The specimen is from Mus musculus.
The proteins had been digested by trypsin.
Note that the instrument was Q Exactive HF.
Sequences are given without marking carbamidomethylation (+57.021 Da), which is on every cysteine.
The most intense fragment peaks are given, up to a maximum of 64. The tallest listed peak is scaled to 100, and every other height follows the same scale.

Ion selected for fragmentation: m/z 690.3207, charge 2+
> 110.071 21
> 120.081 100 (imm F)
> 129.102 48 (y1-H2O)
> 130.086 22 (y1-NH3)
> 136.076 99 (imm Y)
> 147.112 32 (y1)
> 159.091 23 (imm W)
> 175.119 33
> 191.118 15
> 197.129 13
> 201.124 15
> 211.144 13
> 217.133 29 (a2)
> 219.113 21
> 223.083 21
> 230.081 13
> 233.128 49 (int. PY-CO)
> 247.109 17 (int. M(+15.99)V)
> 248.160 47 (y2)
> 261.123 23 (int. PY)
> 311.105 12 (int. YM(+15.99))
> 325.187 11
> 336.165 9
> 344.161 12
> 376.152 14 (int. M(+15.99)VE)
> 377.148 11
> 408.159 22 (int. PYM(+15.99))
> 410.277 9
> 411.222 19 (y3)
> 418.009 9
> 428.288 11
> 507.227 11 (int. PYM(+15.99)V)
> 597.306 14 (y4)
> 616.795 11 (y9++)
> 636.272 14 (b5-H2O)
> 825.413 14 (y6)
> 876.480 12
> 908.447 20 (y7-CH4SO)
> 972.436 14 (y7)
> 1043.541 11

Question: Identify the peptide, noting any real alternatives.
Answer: FPYM(+15.99)VEWYTK
Confidence: confident

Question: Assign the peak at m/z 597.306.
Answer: Peak at m/z 597.306, assigned y4: the last 4 residues (WYTK), charge 1+.

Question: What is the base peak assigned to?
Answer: The peak at m/z 120.081 is imm F: the immonium ion of phenylalanine.

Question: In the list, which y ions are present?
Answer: y1, y2, y3, y4, y6, y7 and y9.